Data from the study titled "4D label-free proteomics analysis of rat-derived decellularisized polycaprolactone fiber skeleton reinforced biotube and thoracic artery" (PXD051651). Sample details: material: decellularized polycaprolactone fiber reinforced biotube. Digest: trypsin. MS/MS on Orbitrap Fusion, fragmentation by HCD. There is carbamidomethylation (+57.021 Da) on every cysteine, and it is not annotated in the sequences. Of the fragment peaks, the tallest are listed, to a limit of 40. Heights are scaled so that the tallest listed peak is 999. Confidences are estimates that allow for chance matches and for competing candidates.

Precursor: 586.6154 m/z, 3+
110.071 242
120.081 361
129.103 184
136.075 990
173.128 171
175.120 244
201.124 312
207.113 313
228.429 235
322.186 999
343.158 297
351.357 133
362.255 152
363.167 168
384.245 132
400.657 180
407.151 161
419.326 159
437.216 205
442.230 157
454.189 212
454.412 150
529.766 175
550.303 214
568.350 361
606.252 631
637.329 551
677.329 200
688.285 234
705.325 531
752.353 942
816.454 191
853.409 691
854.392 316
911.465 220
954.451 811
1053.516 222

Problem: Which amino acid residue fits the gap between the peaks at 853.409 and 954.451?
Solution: The interval measures 101.042 and matches threonine (T), residue mass 101.048.

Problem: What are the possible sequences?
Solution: YAQNEVVTTDSLDFR (confidence 0.99)

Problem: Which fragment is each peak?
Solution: Imm-F (120.08), Imm-Y (136.08), internal VT-CO (173.13), y1 (175.12), internal VT (201.12), a2 (207.11), y2 (322.19), b3 (363.17), y3 (437.22), internal NEVV (442.23), y4 (550.30), b5 (606.25), y5 (637.33), a6 (677.33), b6-NH3 (688.29), b6 (705.33), y6 (752.35), y7 (853.41), y8 (954.45), y9 (1053.52)

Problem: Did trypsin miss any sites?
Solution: No site was missed.

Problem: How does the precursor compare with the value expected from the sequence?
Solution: The calculated m/z is 586.6162, so the error is -1.4 ppm.

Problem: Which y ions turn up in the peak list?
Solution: y1, y2, y3, y4, y5, y6, y7, y8 and y9.